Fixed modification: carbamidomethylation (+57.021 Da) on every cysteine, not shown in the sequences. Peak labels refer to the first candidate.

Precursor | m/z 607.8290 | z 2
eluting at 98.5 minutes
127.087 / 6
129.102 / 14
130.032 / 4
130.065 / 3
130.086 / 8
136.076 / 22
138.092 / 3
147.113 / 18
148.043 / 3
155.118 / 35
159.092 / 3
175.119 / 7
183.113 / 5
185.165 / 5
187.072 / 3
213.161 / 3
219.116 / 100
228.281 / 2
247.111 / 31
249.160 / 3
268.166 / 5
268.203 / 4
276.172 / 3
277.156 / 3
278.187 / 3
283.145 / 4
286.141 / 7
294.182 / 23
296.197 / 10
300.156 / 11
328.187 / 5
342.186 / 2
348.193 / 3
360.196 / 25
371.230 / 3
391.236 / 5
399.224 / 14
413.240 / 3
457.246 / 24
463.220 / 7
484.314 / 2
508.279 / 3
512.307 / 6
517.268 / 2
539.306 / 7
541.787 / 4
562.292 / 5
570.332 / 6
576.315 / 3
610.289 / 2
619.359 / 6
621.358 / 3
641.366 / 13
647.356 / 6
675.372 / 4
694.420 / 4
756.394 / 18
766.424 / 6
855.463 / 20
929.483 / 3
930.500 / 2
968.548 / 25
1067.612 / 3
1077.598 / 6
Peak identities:
129.102  y1-H2O
130.086  y1-NH3
136.076  imm. Y
147.113  y1
183.113  b2-CH4SO
185.165  int VL-CO
187.072  int DA
213.161  int VL
219.116  a2
247.111  b2
276.172  y2-H2O
277.156  y2-NH3
286.141  int VDA
294.182  y2
296.197  b3-CH4SO
300.156  int DAL
328.187  int LVD
342.186  b3-H2O
348.193  int ALY
360.196  b3
399.224  int LVDA
457.246  y3
463.220  int DALY
570.332  y4
641.366  y5
756.394  y6
855.463  y7
968.548  y8
1067.612  y9
What it could be:
  M(ox)VLVDALYFK [0.99]
PTMs: oxidation on M1
Formula: C58H91N11O15S
Error: +1.5 ppm
Protein match: Serpin-32 (C0J8I1)
Location: 177-186
Observed mass: 1213.643 Da
Order not fixed by the main ion series: none

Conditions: This one is from Bombyx mori. Sample details: material: whole animal; time: egg, freshly laid (white); stage: egg. Peptides were generated by digestion with trypsin. Fragmentation: HCD; instrument: Orbitrap Exploris 480.